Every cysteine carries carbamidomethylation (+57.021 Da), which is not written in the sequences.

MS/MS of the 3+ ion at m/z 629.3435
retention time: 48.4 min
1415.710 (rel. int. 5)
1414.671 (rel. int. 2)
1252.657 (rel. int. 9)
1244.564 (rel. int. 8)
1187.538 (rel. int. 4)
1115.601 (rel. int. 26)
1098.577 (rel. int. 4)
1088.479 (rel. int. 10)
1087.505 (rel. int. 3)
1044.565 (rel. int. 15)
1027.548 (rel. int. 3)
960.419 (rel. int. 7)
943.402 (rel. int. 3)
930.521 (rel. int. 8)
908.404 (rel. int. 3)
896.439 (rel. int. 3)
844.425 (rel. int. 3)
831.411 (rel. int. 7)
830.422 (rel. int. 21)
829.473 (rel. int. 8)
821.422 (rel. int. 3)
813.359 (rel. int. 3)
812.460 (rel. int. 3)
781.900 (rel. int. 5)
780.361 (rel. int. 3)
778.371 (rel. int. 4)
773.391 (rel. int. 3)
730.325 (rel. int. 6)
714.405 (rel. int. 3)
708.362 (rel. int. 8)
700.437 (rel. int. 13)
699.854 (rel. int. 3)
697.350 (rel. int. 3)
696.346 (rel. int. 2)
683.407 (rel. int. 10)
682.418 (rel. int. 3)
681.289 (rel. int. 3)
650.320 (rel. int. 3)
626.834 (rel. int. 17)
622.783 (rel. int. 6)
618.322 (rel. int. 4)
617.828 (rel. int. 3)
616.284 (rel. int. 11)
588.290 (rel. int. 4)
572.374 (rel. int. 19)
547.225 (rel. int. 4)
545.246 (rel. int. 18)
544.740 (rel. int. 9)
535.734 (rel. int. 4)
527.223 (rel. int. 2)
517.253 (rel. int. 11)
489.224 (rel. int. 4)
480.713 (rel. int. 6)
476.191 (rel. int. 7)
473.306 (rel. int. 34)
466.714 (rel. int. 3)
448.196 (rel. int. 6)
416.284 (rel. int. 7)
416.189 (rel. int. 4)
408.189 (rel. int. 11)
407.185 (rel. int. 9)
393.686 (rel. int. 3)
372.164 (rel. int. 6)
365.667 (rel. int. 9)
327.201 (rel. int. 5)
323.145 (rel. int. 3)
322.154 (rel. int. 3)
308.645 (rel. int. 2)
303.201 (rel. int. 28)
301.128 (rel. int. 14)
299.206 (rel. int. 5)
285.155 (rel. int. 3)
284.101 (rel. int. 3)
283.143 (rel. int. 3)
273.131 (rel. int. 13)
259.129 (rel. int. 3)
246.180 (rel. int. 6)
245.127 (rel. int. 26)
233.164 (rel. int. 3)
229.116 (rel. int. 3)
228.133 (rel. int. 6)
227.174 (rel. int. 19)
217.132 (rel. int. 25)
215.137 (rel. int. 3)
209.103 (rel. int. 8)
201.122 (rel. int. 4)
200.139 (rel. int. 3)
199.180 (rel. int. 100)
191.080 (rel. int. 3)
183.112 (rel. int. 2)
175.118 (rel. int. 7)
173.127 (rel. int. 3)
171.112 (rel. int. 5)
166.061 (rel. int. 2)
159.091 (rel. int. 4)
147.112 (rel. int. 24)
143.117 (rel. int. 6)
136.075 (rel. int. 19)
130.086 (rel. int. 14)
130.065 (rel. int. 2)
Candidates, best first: {"LIPFYHANTEQVGIGVK": "99%"}
Chemical formula: C88H136N22O24 | Error: -0.6 ppm | Backbone bonds with an ion: 15 of 16 | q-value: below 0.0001 | Protein: Aspartate/glutamate/uridylate kinase domain-containing protein (PTTT1_LOCUS31644, A0A8J9S9K7) | Position in protein: 120-136 | Protein's organism: Phaeodactylum tricornutum | Observed mass: 1885.009 Da
Peak labels: y1-NH3 (130.086), immonium Y (136.075), internal GI-CO (143.117), y1 (147.112), internal GI (171.112), a2 (199.180), internal QV-CO (200.139), internal HA (209.103), internal PF-CO (217.132), b2 (227.174), internal QV (228.133), internal PF (245.127), y2 (246.180), internal YH-CO (273.131), internal QVG (285.155), internal YH (301.128), y3 (303.201), internal HAN (323.145), internal VGIG (327.201), internal YHA (372.164), internal PFY (408.189), y4 (416.284), internal FYH (448.196), y5 (473.306), internal PFYH (545.246), y6 (572.374), internal PFYHA (616.284), y12-H2O^2 (617.828), y12-NH3^2 (618.322), y12^2 (626.834), y7-NH3 (683.407), y13-NH3^2 (699.854), y7 (700.437), y13^2 (708.362), internal PFYHAN (730.325), y14-NH3^2 (773.391), y14^2 (781.900), y15-H2O^2 (821.422), y8 (829.473), y15^2 (830.422), y9 (930.521), y10 (1044.565), y11-NH3 (1098.577), y11 (1115.601), y12 (1252.657), y13 (1415.710)

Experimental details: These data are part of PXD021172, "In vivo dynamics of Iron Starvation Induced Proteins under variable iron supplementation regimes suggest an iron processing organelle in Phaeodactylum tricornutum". Organism(s): Phaeodactylum tricornutum. Sample details: material: cells. The peptides come from proteins digested with trypsin. The mass spectrometer was Q Exactive Plus.